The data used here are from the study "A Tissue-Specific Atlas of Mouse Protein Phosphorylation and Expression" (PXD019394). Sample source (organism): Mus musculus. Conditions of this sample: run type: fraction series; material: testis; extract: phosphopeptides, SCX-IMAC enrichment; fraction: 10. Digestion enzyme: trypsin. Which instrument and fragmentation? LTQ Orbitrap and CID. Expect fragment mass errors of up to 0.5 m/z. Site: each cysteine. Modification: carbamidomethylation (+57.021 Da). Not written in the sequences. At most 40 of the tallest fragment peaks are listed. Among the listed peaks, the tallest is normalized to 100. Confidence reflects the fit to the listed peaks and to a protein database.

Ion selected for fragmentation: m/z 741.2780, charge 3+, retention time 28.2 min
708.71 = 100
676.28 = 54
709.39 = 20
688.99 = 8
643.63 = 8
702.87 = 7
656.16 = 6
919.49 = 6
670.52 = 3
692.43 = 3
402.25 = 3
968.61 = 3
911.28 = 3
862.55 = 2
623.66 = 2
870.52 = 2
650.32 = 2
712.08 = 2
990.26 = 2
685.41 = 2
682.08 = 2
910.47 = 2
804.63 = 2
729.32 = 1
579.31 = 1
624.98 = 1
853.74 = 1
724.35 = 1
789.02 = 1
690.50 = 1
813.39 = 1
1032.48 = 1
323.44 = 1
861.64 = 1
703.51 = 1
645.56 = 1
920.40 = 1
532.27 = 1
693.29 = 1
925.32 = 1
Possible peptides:
1. SAKDS[Phospho]AS[Phospho]S[Phospho]EEETDLEKQK	likely, 75%
2. S[Phospho]AKDS[Phospho]ASS[Phospho]EEETDLEKQK	unlikely, 10%
3. S[Phospho]AKDS[Phospho]AS[Phospho]SEEETDLEKQK	unlikely, 5%
From protein: ESF1 homolog (Esf1, Q3V1V3)
Annotated peaks, assuming the first: prec-H3PO4 3+ (708.71), b7-H3PO4 (709.39), y16 3+ (688.99), y16-H3PO4 3+ (656.16), y15-H3PO4 2+ (919.49), b4 (402.25), y15 2+ (968.61), y14 2+ (911.28)